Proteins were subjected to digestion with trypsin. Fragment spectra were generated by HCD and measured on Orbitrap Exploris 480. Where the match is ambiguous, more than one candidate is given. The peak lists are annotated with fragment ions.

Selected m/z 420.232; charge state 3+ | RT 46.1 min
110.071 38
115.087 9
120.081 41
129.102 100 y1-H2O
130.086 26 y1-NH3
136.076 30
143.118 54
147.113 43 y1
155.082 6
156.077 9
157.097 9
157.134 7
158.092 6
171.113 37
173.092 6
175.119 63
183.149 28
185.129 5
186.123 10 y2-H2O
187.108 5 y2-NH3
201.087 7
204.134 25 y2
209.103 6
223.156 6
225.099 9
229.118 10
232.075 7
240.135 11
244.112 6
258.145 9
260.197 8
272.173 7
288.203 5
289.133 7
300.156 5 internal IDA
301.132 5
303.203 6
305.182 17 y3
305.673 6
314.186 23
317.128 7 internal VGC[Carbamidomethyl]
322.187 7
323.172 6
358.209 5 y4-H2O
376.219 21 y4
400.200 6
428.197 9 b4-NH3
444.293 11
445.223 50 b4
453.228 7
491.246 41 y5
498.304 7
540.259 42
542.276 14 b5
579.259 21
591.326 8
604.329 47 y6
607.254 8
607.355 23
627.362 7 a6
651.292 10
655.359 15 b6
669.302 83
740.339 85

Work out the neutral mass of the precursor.
Take the m/z, subtract 1.00728, multiply what remains by 3, and you get 1257.674 Da.

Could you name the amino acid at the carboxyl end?
Lysine (K)

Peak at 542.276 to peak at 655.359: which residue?
The residue matching the gap of 113.083 is leucine or isoleucine (L/I), residue mass 113.084.

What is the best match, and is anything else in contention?
KVGC[Carbamidomethyl]PIIDATGK, probability 0.99

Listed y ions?
y1, y2, y3, y4, y5 and y6.

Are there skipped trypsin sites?
After K1; 1 in total.